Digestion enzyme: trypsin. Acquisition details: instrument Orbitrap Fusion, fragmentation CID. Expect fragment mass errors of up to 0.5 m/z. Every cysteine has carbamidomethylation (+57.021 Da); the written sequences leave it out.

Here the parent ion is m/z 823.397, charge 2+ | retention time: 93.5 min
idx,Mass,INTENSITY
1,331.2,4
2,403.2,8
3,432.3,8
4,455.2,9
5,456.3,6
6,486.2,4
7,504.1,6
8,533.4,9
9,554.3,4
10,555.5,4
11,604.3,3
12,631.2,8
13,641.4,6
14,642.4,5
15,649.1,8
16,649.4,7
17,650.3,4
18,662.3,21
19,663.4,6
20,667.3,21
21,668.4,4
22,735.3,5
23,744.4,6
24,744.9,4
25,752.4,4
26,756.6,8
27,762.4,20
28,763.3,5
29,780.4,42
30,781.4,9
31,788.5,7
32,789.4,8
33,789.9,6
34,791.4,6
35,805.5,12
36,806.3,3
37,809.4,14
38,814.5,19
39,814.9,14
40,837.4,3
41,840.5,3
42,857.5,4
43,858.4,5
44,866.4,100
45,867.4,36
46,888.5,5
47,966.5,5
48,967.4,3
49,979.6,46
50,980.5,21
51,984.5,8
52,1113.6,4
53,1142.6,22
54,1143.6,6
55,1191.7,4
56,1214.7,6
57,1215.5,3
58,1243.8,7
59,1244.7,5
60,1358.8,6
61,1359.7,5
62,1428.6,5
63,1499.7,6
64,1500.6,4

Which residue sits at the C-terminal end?
Lysine (K).

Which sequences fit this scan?
SAEDTYLGFETTLAK
Est. probability: 99%

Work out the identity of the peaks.
331.2 y3 | 403.2 b4 | 432.3 y4 | 486.2 b5-H2O | 504.1 b5 | 533.4 y5 | 649.4 b6-H2O | 650.3 b6-H2O 13C | 662.3 y6 | 663.4 y6 13C | 667.3 b6 | 668.4 b6 13C | 744.4 y13++ | 752.4 a7 | 762.4 b7-H2O | 763.3 b7-H2O 13C | 780.4 b7 | 781.4 b7 13C | 791.4 y7-H2O | 809.4 y7 | 814.5 prec-H2O++ | 837.4 b8 | 866.4 y8 | 867.4 y8 13C | 966.5 b9-H2O | 967.4 b9-H2O 13C | 979.6 y9 | 980.5 y9 13C | 984.5 b9 | 1113.6 b10 | 1142.6 y10 | 1143.6 y10 13C | 1214.7 b11 | 1215.5 b11 13C | 1243.8 y11 | 1244.7 y11 13C | 1358.8 y12 | 1359.7 y12 13C | 1428.6 b13 | 1499.7 b14 | 1500.6 b14 13C

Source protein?
DUF4200 domain-containing protein (AB1Y20_016760, A0AB34I8U0), residues 564 to 578.

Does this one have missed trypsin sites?
No, none.